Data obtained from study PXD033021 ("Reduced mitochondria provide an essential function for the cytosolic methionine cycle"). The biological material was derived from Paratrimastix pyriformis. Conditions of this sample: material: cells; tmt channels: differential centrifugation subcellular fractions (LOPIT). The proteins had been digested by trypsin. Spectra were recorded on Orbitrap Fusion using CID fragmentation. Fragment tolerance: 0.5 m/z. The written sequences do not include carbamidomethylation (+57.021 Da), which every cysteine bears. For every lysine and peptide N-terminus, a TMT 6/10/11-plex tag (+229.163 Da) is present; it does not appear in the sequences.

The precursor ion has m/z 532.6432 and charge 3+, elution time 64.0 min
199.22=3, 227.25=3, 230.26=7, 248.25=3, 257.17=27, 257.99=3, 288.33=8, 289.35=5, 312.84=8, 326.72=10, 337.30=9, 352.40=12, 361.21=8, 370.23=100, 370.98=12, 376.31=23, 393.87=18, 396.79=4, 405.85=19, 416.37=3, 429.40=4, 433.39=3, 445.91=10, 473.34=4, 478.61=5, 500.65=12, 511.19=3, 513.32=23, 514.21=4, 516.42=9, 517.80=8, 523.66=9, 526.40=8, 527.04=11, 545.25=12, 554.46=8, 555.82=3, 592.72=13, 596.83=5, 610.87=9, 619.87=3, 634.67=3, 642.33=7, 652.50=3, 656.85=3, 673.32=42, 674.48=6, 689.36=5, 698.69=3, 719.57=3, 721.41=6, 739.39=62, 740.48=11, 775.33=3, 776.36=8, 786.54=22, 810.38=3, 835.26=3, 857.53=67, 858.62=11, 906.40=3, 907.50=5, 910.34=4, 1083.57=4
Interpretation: SVEQLAPEHK, 0.99
Modified residues: only the fixed ones; Calculated monoisotopic mass: 1594.9085 Da; Explained intensity: 68%; Backbone bonds with an ion: 8 of 9
What each peak is:
199.22=3 [unknown], 227.25=3 [unknown], 230.26=7 [unknown], 248.25=3 [unknown], 257.17=27 [y2^2+], 257.99=3 [unknown], 288.33=8 [unknown], 289.35=5 [unknown], 312.84=8 [unknown], 326.72=10 [unknown], 337.30=9 [b4^2+], 352.40=12 [unknown], 361.21=8 [unknown], 370.23=100 [y4^2+], 370.98=12 [unknown], 376.31=23 [y1], 393.87=18 [b5^2+], 396.79=4 [unknown], 405.85=19 [y5^2+], 416.37=3 [b2], 429.40=4 [b6^2+], 433.39=3 [unknown], 445.91=10 [unknown], 473.34=4 [unknown], 478.61=5 [unknown], 500.65=12 [unknown], 511.19=3 [unknown], 513.32=23 [y2], 514.21=4 [y2 M+1], 516.42=9 [unknown], 517.80=8 [unknown], 523.66=9 [unknown], 526.40=8 [y7^2+], 527.04=11 [unknown], 545.25=12 [b3], 554.46=8 [unknown], 555.82=3 [unknown], 592.72=13 [unknown], 596.83=5 [unknown], 610.87=9 [b9^2+], 619.87=3 [unknown], 634.67=3 [unknown], 642.33=7 [y3], 652.50=3 [unknown], 656.85=3 [unknown], 673.32=42 [b4], 674.48=6 [b4 M+1], 689.36=5 [unknown], 698.69=3 [unknown], 719.57=3 [unknown], 721.41=6 [y4-H2O], 739.39=62 [y4], 740.48=11 [y4 M+1], 775.33=3 [unknown], 776.36=8 [unknown], 786.54=22 [b5], 810.38=3 [y5], 835.26=3 [unknown], 857.53=67 [b6], 858.62=11 [b6 M+1], 906.40=3 [unknown], 907.50=5 [unknown], 910.34=4 [unknown], 1083.57=4 [b8]